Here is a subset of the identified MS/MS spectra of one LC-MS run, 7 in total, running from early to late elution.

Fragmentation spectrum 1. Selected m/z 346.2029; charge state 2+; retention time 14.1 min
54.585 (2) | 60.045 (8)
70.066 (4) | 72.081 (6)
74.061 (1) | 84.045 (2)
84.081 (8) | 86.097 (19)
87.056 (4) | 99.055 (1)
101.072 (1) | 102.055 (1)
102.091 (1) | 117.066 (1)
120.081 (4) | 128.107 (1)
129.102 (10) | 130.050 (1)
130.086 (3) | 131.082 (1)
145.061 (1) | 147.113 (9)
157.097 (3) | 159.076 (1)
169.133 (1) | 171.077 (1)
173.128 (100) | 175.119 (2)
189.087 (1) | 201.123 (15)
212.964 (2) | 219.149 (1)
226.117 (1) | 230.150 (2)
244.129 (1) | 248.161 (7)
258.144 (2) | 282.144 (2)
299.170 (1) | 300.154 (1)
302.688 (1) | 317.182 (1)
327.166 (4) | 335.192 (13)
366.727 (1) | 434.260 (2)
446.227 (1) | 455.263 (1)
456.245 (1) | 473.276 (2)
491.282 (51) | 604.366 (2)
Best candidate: SLGVSTK (prob. 99%)
Peak identities:
60.045  a1+
72.081  imm V
74.061  imm T
84.081  imm K-NH3
86.097  imm L/I
129.102  y1-H2O+
130.086  y1-NH3+
147.113  y1+
157.097  GV internal
171.077  ST-H2O internal
173.128  a2+
189.087  ST internal
201.123  b2+
226.117  GVS-H2O internal
230.150  a3+
244.129  GVS internal
248.161  y2+
258.144  b3+
302.688  y6++
317.182  y3-H2O+
335.192  y3+
434.260  y4+
473.276  y5-H2O+
491.282  y5+
604.366  y6+

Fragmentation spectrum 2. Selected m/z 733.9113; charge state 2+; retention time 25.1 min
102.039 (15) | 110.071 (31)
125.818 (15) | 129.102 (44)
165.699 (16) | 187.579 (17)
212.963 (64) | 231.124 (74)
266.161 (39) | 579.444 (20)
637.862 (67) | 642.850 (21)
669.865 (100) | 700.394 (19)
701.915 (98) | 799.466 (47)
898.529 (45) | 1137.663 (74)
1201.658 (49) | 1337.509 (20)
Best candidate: KHGM[+15.9949]VVVSPVLER (prob. 90%)
Peak identities:
110.071  imm H
266.161  b2+
637.862  y12-CH4SO++
669.865  y12++
700.394  y6+
701.915  precursor-CH4SO++
799.466  y7+
898.529  y8+
1137.663  y11-CH4SO+
1201.658  y11+

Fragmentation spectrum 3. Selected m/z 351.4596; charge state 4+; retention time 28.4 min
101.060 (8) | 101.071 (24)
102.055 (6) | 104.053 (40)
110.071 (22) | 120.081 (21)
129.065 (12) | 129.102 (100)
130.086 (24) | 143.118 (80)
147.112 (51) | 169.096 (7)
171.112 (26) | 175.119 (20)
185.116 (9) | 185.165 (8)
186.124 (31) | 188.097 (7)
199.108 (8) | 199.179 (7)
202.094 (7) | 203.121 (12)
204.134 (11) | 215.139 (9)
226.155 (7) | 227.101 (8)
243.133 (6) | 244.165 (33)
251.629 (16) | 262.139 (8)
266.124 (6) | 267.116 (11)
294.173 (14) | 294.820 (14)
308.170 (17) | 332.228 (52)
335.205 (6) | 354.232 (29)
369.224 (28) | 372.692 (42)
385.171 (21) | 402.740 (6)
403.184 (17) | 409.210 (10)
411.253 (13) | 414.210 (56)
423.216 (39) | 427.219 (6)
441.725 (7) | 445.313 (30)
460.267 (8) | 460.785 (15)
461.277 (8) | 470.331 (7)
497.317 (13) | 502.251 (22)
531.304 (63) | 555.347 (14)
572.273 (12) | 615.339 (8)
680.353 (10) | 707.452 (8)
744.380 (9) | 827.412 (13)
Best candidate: HQHVIETLIGKK (prob. 99%)
Peak identities:
101.071  imm Q
102.055  imm E
110.071  imm H
129.102  y1-H2O+
130.086  y1-NH3+
147.112  y1+
202.094  b3++
251.629  b4++
266.124  b2+
308.170  b5++
332.228  y3+
372.692  b6++
385.171  b3-H2O+
403.184  b3+
414.210  b7-H2O++
423.216  b7++
445.313  y4+
502.251  b4+
615.339  b5+
744.380  b6+
827.412  b7-H2O+

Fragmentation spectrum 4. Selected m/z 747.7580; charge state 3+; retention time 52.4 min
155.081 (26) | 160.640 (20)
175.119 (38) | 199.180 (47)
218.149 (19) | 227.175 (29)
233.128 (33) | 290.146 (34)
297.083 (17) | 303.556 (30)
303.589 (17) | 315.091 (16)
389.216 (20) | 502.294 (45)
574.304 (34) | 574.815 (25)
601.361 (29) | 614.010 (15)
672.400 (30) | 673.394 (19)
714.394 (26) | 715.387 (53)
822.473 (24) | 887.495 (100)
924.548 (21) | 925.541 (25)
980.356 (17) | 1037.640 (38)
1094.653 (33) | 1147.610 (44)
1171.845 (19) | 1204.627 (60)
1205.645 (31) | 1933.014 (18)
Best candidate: IISTAKAPAAIGPYSQAVLVDR (prob. 99%)
Peak identities:
155.081  GP internal
175.119  y1+
199.180  a2+
227.175  b2+
290.146  y2+
389.216  y3+
502.294  y4+
574.304  y10++
601.361  y5+
672.400  y6+
887.495  y8+
924.548  b10+
1037.640  b11+
1094.653  b12+
1147.610  y10+
1204.627  y11+

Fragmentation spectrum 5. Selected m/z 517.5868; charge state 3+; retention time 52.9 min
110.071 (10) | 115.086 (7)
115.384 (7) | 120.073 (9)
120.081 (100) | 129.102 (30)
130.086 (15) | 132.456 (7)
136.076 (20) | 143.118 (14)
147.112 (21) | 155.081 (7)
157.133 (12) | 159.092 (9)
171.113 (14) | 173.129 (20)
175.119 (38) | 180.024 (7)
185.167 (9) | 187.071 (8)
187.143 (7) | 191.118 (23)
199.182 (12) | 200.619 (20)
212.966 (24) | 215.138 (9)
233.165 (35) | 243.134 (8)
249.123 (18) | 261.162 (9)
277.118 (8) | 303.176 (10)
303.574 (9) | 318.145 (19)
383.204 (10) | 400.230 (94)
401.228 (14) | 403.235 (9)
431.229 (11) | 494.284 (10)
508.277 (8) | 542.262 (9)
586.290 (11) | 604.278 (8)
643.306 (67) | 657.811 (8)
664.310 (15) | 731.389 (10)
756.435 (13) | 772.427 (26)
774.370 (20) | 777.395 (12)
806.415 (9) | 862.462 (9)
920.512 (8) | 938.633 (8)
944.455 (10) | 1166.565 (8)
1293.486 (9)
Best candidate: AFQPYGLMGGEPGAR (prob. 99%)
Peak identities:
120.081  imm F
136.076  imm Y
143.118  GL-CO internal
155.081  PG internal
171.113  GL internal
175.119  y1+
187.071  GE internal
191.118  a2+
200.619  y4++
303.176  y3+
318.145  PYG internal
383.204  y4-NH3+
400.230  y4+
431.229  PYGL internal
586.290  y6+
643.306  y7+
657.811  y13-H2O++
664.310  b6+
774.370  y8+
777.395  b7+
944.455  y10+

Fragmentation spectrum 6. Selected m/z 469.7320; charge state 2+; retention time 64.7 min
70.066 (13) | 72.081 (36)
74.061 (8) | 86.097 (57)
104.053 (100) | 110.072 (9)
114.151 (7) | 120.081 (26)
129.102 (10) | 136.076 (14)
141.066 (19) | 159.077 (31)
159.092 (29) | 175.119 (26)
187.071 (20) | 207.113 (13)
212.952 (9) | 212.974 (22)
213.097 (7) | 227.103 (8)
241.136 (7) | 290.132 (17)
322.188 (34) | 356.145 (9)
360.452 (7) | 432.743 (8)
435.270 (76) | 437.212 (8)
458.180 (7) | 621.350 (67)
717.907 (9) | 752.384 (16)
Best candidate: ADMWLFR (prob. 99%)
Peak identities:
86.097  imm L/I
104.053  imm M
120.081  imm F
159.077  a2+
159.092  imm W
175.119  y1+
187.071  b2+
322.188  y2+
435.270  y3+
621.350  y4+
752.384  y5+

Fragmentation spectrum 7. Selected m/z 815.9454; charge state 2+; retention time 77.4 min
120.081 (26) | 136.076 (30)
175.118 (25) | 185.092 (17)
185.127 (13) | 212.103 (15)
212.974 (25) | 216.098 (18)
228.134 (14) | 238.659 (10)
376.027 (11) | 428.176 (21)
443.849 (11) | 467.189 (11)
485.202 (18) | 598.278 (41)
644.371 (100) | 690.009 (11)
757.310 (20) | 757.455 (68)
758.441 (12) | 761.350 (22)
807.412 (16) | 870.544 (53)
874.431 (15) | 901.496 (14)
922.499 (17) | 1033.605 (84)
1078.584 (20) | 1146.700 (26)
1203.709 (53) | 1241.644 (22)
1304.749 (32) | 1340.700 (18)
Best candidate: DPNTGLYLLPLTSAR (prob. 99%)
Peak identities:
136.076  imm Y
175.118  y1+
185.092  a2+
212.103  PN internal
216.098  NT internal
428.176  b4+
467.189  b5-H2O+
485.202  b5+
598.278  b6+
644.371  y6+
757.455  y7+
758.441  y14++
761.350  b7+
870.544  y8+
874.431  b8+
1033.605  y9+
1146.700  y10+
1203.709  y11+
1304.749  y12+

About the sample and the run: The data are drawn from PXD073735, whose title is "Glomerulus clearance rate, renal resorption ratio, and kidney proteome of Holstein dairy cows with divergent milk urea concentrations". The sample derives from Bos taurus. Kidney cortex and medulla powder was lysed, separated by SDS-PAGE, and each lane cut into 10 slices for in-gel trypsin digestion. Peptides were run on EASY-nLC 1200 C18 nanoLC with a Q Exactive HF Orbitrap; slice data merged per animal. Enzyme used for proteolysis: trypsin. These spectra were measured on Q Exactive HF.